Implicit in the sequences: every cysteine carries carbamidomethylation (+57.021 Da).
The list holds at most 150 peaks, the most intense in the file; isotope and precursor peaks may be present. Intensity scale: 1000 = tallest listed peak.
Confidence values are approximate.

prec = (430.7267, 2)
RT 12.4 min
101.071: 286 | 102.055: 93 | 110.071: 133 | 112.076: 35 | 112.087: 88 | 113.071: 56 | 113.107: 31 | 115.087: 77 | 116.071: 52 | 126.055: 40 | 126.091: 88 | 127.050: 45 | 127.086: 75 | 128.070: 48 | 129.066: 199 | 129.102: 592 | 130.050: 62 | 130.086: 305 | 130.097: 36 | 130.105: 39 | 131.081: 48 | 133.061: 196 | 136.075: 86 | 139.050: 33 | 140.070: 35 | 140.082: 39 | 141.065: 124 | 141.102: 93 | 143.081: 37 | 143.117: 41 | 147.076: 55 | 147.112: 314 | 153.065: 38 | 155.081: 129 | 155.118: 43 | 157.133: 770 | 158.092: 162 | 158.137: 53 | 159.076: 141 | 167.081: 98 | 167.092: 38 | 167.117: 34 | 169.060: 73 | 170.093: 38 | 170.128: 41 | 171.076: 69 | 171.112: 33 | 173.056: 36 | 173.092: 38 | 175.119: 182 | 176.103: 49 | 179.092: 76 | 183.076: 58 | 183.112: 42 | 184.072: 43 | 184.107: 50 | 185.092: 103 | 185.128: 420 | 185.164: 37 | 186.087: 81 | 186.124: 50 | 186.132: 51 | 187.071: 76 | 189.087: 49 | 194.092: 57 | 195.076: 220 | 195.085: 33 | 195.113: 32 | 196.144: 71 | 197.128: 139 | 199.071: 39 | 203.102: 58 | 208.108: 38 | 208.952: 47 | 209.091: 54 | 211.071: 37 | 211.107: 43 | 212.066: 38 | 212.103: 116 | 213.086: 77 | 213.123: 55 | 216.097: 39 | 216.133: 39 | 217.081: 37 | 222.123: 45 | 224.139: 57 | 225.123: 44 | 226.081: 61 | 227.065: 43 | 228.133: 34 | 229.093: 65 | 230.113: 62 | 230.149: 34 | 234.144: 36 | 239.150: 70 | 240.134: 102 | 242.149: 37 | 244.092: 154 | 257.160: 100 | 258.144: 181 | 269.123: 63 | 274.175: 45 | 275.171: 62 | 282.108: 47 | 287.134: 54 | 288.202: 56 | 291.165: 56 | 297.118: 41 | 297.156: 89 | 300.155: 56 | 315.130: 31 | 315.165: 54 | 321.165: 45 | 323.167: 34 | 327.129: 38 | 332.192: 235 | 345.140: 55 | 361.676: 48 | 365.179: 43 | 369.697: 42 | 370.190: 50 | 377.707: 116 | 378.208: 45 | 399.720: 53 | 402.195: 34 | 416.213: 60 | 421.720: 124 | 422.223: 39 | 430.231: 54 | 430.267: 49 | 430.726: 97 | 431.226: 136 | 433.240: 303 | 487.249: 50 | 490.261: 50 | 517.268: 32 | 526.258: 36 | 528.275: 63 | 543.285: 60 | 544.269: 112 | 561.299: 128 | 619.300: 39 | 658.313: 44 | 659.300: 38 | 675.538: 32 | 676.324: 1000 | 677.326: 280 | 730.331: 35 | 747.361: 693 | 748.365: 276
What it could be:
  LADQTGQK (high, 99%)
Theoretical neutral mass: 859.4399 Da
Precursor mass error: -1.3 ppm
Bond coverage: 7 of 7
Protein: FACT complex subunit (Bma-spt-16, A0A4E9FUN8)
Location: 498-505
Species: Brugia malayi
Measured neutral mass: 859.439 Da
Residues whose order the peaks leave open: none
Peak assignments:
- y6, 676.324
- a2, 157.133
- y7, 747.361
- y1-H2O, 129.102
- b2, 185.128
- y1, 147.112
- y1-NH3, 130.086
- y4, 433.240
- imm Q, 101.071
- y6 M+1, 677.326
- y7 M+1, 748.365
- y3, 332.192
- y2-NH3, 258.144
- int GQ-CO, 158.092
- int DQ, 244.092
- int TG, 159.076
- y5, 561.299
- p-H2O^2+, 421.720
- int TG-H2O, 141.065
- int QT-H2O, 212.103
- y5-NH3, 544.269
- y2-H2O, 257.160
- p^2+, 430.726
- int GQ, 186.087
- int AD, 187.071
- int QTG-H2O, 269.123
- y2, 275.171
- int QT, 230.113
- y4-NH3, 416.213
- y5-H2O, 543.285
- b3, 300.155
- int DQT, 345.140
- y3-NH3, 315.165
- int QTG, 287.134
- a2 M+1, 158.137
- int TG-CO, 131.081
- y6-H2O, 658.313
- y7-H2O^2+, 365.179
- p-H2O^2+ M+1, 422.223
- int DQ-CO, 216.097
- int DQT-H2O, 327.129
- y6-NH3, 659.300
- y7-NH3, 730.331
- b2-H2O, 167.117
- int ADQ, 315.130

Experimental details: The sample was obtained from Brugia malayi. The study maps N-linked glycosylation sites across the proteome of the filarial parasite Brugia malayi at three host stages: adult female worms, adult male worms and microfilariae. Tryptic peptides were deglycosylated with PNGase F in 18O water, either without enrichment (total) or after Fbs1-GYR enrichment of N-glycopeptides. Each stage sample was a pooled lysate analysed in technical triplicate. The protein sample was treated with trypsin for digestion. Note that the data were acquired on Q Exactive with HCD fragmentation.